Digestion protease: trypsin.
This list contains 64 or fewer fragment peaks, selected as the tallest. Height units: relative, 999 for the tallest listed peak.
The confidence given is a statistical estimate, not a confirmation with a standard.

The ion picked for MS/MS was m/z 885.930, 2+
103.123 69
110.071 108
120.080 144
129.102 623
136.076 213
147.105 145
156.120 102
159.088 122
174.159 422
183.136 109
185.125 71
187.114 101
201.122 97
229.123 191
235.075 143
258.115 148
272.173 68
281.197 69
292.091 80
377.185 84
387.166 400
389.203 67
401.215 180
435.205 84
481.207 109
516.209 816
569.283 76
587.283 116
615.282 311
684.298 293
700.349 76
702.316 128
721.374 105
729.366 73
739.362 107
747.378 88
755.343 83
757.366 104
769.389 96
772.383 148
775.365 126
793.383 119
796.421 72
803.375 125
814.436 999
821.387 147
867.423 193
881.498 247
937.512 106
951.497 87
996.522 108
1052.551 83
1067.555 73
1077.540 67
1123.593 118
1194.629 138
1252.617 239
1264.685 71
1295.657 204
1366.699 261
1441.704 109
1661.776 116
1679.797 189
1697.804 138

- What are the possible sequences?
  1. M(ox)SGIATAADYIFIPER - very likely

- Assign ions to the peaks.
  imm. F 120.080; imm. Y 136.076; b(2) 235.075; b(3) 292.091; b(4)-H2O 387.166; y(3) 401.215; y(7) 937.512; y(8) 1052.551; y(9) 1123.593; y(10) 1194.629; y(11) 1295.657; y(12) 1366.699

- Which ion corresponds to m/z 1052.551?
  The m/z 1052.551 peak is y(8), meaning the last 8 residues (DYIFIPER), charge 1+.